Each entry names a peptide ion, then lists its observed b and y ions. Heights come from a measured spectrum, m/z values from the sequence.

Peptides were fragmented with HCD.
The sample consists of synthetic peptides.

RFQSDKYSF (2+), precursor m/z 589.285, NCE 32
166.086 40 y1
253.118 63 y2
381.698 5 b6++
416.182 3 y3
463.230 81 b7++
506.746 58 b8++
519.267 30 b4
544.277 7 y4
634.294 99 b5
762.389 100 b6
925.453 27 b7
1012.485 2 b8

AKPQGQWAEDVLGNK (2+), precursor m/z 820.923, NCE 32
147.113 6 y1
200.139 6 b2
261.156 8 y2
318.177 23 y3
431.261 18 y4
530.330 11 y5
556.262 3 b10++
610.331 2 b6
645.357 8 y6
672.831 3 y12++
721.357 100 y13++
774.399 10 y7
785.405 6 y14++
796.410 2 b7
845.436 19 y8
867.447 1 b8
996.490 2 b9
1031.516 19 y9
1111.517 7 b10
1159.574 3 y10
1210.585 4 b11
1216.596 32 y11
1323.669 3 b12
1344.654 4 y12
1380.691 1 b13
1441.707 17 y13

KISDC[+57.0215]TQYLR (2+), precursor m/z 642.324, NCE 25
175.119 8 y1
242.186 11 b2
288.203 2 y2
329.218 2 b3
444.245 24 b4
451.266 3 y3
578.277 6 y9++
680.373 2 y5
840.403 37 y6
955.430 7 y7
996.445 3 b8
1042.462 100 y8
1109.530 3 b9
1155.546 35 y9

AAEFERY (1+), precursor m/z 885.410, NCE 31
143.081 46 b2
182.081 13 y1
272.124 100 b3
338.182 84 y2
419.193 33 b4
467.225 13 y3
548.235 23 b5
614.293 97 y4
704.336 62 b6
743.336 7 y5

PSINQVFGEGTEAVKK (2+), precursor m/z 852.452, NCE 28
147.113 10 y1
185.092 13 b2
275.208 29 y2
298.176 10 b3
374.276 8 y3
412.219 19 b4
445.313 12 y4
540.278 28 b5
639.346 32 b6
675.404 2 y6
703.867 13 y13++
732.425 22 y7
760.409 10 y14++
786.414 13 b7
803.925 16 y15++
843.436 42 b8
861.468 8 y8
918.489 47 y9
972.479 11 b9
1065.557 100 y10
1130.548 2 b11
1164.626 34 y11
1259.590 6 b12
1292.684 10 y12
1330.627 9 b13
1406.727 21 y13
1429.696 10 b14
1519.812 2 y14

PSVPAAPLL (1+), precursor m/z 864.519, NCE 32
132.102 2 y1
185.092 9 b2
245.186 6 y2
284.160 24 b3
342.239 100 y3
381.213 11 b4
413.276 26 y4
452.250 12 b5
523.287 59 b6
581.366 94 y6
620.340 4 b7
680.434 7 y7
733.424 9 b8

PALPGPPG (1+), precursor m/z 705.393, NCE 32
169.097 13 b2
173.092 14 y2
270.145 97 y3
282.181 7 b3
327.166 17 y4
379.234 8 b4
424.219 100 y5
436.255 7 b5
533.308 3 b6
537.303 11 y6

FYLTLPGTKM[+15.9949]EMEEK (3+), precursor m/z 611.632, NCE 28
147.113 5 y1
276.155 4 y2
311.139 36 b2
424.223 4 b3
549.744 2 y9++
598.270 100 y10++
654.812 23 y11++
705.336 36 y12++
761.878 100 y13++
843.410 17 y14++
940.411 2 y7
1098.481 4 y9
1195.533 22 y10